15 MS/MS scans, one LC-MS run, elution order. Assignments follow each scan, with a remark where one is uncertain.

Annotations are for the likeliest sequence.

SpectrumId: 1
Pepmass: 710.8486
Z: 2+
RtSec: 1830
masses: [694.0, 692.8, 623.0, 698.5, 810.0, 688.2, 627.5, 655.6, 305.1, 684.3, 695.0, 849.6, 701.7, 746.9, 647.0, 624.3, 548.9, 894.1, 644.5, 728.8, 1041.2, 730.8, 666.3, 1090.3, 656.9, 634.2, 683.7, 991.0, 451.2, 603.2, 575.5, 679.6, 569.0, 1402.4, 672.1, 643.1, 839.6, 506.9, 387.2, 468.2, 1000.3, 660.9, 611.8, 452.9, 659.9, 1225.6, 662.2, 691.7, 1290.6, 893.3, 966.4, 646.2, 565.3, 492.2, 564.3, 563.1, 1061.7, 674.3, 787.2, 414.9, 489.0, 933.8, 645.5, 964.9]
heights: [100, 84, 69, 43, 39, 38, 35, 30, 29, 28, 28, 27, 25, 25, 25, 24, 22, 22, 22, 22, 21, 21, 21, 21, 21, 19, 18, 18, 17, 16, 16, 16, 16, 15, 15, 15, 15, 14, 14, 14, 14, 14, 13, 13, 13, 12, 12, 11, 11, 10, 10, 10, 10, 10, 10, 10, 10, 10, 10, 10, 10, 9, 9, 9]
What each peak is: no assignments
Proposed sequence: none found

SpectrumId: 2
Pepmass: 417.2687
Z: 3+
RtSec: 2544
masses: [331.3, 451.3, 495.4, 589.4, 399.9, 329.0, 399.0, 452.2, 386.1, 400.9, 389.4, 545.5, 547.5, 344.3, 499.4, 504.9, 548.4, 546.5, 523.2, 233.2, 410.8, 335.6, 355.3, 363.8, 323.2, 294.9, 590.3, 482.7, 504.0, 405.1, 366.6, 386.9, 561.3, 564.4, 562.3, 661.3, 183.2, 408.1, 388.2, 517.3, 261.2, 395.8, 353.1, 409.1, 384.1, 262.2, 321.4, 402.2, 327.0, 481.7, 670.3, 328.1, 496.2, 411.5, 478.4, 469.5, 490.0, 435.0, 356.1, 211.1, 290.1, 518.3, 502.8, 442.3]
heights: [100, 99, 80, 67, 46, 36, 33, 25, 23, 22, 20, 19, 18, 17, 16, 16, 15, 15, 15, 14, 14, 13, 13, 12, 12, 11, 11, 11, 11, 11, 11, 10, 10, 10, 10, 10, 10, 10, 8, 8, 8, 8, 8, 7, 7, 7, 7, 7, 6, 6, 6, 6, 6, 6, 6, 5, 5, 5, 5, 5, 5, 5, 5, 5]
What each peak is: no assignments
Proposed sequence: no confident match

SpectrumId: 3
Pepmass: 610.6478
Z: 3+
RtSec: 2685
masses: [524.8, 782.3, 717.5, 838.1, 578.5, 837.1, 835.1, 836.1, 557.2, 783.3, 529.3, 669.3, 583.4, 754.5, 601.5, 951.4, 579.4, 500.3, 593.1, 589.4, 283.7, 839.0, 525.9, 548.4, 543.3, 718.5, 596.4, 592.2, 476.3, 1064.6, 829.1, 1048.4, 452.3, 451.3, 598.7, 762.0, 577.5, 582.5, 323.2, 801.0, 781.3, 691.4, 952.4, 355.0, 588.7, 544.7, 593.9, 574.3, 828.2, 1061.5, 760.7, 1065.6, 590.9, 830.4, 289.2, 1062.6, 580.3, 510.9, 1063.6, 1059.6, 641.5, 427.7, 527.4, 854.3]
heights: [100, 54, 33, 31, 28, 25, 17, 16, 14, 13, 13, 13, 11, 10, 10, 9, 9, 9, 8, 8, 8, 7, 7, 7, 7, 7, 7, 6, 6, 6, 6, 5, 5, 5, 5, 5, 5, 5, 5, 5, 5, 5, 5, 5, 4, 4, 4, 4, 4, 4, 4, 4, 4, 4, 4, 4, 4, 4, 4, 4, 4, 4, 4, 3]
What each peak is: no assignments
Proposed sequence: not identified

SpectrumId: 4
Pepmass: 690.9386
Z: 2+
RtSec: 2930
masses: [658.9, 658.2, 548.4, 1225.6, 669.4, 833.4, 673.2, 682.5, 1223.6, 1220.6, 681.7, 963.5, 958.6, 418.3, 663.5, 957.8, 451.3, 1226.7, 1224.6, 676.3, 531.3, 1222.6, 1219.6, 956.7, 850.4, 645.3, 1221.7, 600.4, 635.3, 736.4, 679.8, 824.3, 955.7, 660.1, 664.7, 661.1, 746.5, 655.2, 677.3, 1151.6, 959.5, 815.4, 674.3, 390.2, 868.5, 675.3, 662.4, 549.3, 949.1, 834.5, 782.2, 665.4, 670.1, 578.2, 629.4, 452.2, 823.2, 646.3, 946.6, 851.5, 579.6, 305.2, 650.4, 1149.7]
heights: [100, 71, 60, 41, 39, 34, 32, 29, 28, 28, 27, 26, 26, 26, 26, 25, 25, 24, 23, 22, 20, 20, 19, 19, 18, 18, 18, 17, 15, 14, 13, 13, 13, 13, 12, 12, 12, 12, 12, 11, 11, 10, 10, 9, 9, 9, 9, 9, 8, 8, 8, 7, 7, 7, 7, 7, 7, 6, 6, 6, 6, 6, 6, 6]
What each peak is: y_1 (451.3), y_2 (548.4), y_3 (635.3), y_4 (736.4), y_5 (850.4), y_6 (963.5), b_1 (418.3), b_2 (531.3), b_3 (645.3), b_4 (746.5), b_5 (833.4), y_6-NH3 (946.6), b_5-H2O (815.4), a_1 (390.2), precursor-H2O++ (681.7), y_1 13C (452.2), y_2 13C (549.3), b_3 13C (646.3), b_5 13C (834.5), y_5 13C (851.5)
Proposed sequence: (tmtpro)-LLNTSPK(tmtpro)
Probability: 90%
Could also be: nothing close
Intensity explained: 30%
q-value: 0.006
Protein match: Microtubule-associated tumor suppressor candidate 2 (MTUS2, Q5JR59)

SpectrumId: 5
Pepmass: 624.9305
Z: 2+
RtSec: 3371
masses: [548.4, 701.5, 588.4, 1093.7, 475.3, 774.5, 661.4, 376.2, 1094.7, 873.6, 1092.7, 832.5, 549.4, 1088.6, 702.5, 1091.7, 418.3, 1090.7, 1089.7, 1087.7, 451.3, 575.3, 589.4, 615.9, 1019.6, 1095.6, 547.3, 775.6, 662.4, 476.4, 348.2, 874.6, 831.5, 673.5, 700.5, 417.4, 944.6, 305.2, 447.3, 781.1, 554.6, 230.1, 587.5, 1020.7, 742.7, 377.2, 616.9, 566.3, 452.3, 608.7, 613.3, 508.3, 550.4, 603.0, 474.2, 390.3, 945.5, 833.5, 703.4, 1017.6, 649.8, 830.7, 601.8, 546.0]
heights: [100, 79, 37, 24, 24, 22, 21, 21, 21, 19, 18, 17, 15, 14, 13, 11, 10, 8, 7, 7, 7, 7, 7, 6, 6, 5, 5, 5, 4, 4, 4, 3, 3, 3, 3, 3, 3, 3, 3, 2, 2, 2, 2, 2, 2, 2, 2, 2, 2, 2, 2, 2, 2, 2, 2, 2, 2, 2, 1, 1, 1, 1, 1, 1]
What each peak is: no assignments
Proposed sequence: no peptide assigned

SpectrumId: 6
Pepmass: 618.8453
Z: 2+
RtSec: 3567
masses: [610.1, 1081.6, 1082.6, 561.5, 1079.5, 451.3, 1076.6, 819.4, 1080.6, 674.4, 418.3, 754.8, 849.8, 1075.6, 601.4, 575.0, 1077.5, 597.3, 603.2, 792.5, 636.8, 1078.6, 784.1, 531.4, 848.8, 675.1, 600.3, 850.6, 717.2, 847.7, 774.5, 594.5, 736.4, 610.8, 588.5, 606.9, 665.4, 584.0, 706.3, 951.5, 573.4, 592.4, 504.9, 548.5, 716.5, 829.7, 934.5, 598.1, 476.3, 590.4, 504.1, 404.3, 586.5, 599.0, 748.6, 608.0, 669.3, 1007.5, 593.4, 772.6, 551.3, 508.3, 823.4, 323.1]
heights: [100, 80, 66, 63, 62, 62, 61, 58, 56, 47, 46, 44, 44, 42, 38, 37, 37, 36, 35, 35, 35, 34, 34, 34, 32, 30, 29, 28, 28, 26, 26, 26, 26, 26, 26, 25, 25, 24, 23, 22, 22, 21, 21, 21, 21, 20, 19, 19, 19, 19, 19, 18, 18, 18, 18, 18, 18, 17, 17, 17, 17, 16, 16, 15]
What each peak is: y_5 (706.3), y_6 (819.4), b_1 (418.3), b_2 (531.4), b_3 (588.5), b_4 (774.5), b_5 (934.5), precursor-H2O++ (610.1)
Proposed sequence: (tmtpro)-LLGWC(cam)QR
Probability: 65%
Could also be: nothing close

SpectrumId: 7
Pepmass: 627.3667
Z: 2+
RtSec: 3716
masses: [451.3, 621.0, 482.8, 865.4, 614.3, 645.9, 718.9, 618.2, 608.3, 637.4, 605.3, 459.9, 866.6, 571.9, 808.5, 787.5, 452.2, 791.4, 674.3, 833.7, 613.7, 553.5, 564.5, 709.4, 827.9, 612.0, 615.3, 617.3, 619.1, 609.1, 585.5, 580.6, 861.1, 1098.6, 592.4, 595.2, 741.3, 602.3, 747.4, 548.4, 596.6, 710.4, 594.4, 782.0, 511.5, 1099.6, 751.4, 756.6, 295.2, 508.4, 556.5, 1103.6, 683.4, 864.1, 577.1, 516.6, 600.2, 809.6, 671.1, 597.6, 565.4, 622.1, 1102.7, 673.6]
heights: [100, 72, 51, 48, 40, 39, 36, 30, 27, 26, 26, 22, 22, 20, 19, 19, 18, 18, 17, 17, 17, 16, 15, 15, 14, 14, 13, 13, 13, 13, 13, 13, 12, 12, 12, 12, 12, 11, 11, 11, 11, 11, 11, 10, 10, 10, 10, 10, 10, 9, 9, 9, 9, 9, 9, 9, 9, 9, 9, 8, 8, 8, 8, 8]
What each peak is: no assignments
Proposed sequence: unidentified

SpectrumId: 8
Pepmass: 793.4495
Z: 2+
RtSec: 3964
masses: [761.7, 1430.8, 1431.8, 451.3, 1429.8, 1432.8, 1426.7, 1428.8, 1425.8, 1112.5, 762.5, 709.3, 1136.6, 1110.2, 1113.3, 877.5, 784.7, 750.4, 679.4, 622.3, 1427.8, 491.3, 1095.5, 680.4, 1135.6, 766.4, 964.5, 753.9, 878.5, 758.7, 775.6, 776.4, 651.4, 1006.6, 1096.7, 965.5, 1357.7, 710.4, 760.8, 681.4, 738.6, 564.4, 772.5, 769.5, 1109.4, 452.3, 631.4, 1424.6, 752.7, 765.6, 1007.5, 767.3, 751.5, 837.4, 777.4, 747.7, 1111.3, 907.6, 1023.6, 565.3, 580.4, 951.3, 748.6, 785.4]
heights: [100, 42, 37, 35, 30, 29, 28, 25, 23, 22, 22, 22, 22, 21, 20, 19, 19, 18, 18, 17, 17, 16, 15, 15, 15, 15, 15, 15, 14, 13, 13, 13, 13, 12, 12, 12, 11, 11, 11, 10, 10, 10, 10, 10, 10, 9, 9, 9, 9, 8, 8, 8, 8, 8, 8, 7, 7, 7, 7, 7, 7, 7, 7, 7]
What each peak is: y_1 (451.3), y_2 (564.4), y_3 (651.4), y_5 (877.5), y_6 (964.5), y_7 (1095.5), b_1 (491.3), b_2 (622.3), b_3 (709.3), b_7 (1135.6), y_4-H2O (762.5), precursor-H2O++ (784.7), y_1 13C (452.3), b_3 13C (710.4), y_7 13C (1096.7)
Proposed sequence: (tmtpro)-WMSPESLK(tmtpro)
Probability: 80%
Could also be: nothing close

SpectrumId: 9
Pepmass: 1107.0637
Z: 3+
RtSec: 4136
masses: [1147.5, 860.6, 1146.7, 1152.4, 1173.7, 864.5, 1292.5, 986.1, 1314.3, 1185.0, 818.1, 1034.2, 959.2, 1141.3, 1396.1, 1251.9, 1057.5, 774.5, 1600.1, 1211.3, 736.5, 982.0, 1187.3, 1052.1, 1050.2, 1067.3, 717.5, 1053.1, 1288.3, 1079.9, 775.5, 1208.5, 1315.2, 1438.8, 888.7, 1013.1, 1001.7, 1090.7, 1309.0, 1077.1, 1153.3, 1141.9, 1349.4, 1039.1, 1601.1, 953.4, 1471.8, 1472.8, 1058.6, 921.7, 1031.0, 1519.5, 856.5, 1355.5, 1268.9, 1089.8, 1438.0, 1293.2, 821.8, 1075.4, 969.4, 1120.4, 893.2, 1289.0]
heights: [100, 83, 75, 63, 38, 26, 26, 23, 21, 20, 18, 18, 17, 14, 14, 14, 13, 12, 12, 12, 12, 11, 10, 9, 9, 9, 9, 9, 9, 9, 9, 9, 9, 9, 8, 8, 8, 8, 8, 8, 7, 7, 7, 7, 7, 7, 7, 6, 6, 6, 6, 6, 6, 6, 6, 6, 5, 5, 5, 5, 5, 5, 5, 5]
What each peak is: no assignments
Proposed sequence: no peptide assigned

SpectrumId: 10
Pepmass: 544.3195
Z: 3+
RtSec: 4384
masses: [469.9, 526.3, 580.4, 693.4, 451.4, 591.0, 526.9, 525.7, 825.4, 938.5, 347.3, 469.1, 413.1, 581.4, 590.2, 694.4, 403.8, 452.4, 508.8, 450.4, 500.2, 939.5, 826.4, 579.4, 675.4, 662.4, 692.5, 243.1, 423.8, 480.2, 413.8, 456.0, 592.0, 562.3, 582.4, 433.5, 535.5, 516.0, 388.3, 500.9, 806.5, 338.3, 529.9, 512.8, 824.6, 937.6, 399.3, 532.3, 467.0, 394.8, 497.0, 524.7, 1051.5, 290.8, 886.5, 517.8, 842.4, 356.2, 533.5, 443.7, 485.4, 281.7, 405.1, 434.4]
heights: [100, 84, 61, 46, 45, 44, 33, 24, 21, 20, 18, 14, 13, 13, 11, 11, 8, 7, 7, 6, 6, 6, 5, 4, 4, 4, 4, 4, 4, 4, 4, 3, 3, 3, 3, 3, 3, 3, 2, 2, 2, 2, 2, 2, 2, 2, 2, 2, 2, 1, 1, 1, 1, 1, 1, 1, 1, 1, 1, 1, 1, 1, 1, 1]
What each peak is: y_1 (451.4), y_2 (580.4), y_3 (693.4), y_3++ (347.3), y_4 (806.5), y_4++ (403.8), b_3 (662.4), b_4 (825.4), b_4++ (413.1), b_5 (938.5), b_5++ (469.9), b_6++ (526.3), b_7++ (591.0), y_2-H2O (562.3), y_3-H2O (675.4), y_1 13C (452.4), y_2 13C (581.4), y_3 13C (694.4), b_4 13C (826.4), b_5 13C (939.5)
Proposed sequence: (tmtpro)-GWNYILEK(tmtpro)
Probability: 85%
Could also be: nothing close
Intensity explained: 74%
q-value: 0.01
Protein match: Nicotinamide phosphoribosyltransferase (NAMPT, P43490)

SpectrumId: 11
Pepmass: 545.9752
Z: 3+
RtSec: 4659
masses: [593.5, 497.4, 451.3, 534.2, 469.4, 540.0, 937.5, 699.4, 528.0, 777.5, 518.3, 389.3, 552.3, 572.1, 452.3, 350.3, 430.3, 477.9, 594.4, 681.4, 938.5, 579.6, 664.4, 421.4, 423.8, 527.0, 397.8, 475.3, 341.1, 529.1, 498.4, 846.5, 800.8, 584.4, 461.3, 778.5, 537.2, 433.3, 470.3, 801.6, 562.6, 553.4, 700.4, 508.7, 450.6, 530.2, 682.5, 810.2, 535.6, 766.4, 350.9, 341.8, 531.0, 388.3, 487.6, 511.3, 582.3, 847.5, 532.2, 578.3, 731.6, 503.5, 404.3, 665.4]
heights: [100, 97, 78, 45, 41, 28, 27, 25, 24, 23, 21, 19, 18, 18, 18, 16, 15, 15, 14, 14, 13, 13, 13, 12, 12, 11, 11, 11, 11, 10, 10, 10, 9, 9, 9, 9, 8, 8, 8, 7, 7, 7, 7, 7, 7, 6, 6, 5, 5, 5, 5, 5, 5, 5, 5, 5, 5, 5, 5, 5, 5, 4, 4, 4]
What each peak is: y_1 (451.3), y_2 (552.3), y_3 (699.4), y_3++ (350.3), y_4++ (430.3), b_3 (664.4), b_4 (777.5), b_4++ (389.3), b_5 (937.5), b_5++ (469.4), b_7++ (593.5), y_1-H2O (433.3), y_3-H2O (681.4), y_4-H2O++ (421.4), b_7-H2O++ (584.4), precursor-H2O+++ (540.0), y_1 13C (452.3), y_2 13C (553.4), b_3 13C (665.4), y_3 13C (700.4), b_4 13C (778.5), b_5 13C (938.5)
Proposed sequence: (tmtpro)-LMDLC(cam)FTK(tmtpro)
Probability: 85%
Could also be: nothing close
Intensity explained: 51%
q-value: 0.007
Protein match: Sodium bicarbonate cotransporter 3 (SLC4A7, Q9Y6M7)

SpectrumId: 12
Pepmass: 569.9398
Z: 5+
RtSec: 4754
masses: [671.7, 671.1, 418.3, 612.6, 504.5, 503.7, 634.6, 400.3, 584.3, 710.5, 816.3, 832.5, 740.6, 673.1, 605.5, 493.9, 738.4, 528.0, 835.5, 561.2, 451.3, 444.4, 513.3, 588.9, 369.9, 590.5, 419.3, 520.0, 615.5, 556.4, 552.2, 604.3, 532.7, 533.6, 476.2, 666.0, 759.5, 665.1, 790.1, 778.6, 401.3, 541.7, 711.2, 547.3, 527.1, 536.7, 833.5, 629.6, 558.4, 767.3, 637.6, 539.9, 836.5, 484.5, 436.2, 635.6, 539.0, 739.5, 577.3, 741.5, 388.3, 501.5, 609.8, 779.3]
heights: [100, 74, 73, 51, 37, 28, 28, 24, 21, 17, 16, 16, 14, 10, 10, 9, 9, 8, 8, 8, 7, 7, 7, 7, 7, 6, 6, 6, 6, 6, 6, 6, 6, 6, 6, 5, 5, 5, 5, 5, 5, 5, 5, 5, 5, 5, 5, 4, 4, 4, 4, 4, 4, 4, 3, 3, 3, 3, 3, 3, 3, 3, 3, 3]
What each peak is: no assignments
Proposed sequence: no confident match

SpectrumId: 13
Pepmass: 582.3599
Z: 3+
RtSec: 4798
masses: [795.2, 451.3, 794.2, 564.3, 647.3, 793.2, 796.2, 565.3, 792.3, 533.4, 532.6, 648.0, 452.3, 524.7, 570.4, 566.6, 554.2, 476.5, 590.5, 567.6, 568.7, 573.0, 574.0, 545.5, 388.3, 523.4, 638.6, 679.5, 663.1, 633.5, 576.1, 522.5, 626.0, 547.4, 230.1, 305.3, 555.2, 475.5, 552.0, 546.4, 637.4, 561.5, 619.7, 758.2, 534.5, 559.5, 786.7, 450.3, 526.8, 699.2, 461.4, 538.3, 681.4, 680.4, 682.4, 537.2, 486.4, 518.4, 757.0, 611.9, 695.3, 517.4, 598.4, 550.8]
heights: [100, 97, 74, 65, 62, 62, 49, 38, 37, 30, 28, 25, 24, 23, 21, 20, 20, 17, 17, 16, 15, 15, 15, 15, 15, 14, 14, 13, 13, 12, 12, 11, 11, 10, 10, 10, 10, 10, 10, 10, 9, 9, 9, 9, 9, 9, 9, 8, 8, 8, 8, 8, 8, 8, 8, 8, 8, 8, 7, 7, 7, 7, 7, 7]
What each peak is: no assignments
Proposed sequence: no peptide assigned

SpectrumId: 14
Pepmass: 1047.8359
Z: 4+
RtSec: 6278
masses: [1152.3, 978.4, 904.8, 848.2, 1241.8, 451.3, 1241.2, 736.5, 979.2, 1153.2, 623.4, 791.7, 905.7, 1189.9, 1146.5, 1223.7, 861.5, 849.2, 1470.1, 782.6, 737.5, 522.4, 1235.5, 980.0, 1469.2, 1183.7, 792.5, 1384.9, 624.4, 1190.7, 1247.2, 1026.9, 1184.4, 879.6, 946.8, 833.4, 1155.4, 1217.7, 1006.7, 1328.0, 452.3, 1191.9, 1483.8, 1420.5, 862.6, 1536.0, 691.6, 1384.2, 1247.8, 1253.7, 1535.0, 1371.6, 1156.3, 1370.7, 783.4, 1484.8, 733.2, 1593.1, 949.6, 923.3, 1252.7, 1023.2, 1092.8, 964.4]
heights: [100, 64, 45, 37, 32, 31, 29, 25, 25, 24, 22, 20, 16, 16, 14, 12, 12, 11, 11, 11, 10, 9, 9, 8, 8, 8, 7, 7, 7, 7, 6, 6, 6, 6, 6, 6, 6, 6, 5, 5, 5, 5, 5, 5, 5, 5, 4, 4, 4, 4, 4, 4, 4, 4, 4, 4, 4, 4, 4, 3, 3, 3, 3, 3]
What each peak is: y_1 (451.3), y_2 (522.4), y_3 (623.4), y_4 (736.5), y_6 (949.6), y_7 (1006.7), y_9 (1252.7), y_12 (1536.0), y_21++ (1247.8), b_6 (861.5), b_13++ (791.7), b_14++ (848.2), b_15++ (904.8), b_16++ (978.4), b_13-H2O++ (782.6), y_1 13C (452.3), y_3 13C (624.4), y_4 13C (737.5), b_6 13C (862.6)
Proposed sequence: (tmtpro)-GITSVVPSHQATVLLFEPSNGTLLAVMDGNVITAK(tmtpro)
Probability: 90%
Could also be: nothing close
Intensity explained: 41%
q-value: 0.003
Protein match: Ketimine reductase mu-crystallin (CRYM, Q14894)

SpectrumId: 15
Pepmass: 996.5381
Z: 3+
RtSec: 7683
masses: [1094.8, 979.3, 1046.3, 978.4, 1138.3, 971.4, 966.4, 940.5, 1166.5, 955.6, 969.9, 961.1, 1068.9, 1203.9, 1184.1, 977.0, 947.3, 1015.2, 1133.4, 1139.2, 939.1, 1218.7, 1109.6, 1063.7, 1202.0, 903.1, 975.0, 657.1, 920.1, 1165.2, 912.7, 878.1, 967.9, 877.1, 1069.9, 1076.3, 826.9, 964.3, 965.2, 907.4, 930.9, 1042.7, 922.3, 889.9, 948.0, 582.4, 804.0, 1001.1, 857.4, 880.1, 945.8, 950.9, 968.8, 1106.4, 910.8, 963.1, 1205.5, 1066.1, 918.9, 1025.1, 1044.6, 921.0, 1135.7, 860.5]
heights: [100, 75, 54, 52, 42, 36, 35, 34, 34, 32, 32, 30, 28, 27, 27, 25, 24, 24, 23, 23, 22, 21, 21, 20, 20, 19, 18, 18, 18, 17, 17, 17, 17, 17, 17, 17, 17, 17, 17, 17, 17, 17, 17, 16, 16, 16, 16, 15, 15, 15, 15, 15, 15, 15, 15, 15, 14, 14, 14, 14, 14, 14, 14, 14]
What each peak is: no assignments
Proposed sequence: unidentified

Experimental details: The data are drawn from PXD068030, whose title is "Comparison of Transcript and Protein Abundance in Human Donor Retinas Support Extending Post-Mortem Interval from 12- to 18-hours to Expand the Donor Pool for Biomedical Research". Source species: Homo sapiens. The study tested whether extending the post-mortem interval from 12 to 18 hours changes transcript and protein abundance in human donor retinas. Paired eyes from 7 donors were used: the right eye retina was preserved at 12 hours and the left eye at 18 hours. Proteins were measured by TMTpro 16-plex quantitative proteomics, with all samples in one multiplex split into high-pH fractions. Conditions of this sample: material: retina (macular punch inferior to fovea); mixed in multiplex: post-mortem interval 12 h and 18 h, 7 donors; fraction: high pH fraction 33% acetonitrile. Proteins were cut into peptides with trypsin. Instrument and fragmentation method: Orbitrap Eclipse, CID. Low-resolution MS/MS; allow 0.5 m/z on fragment masses.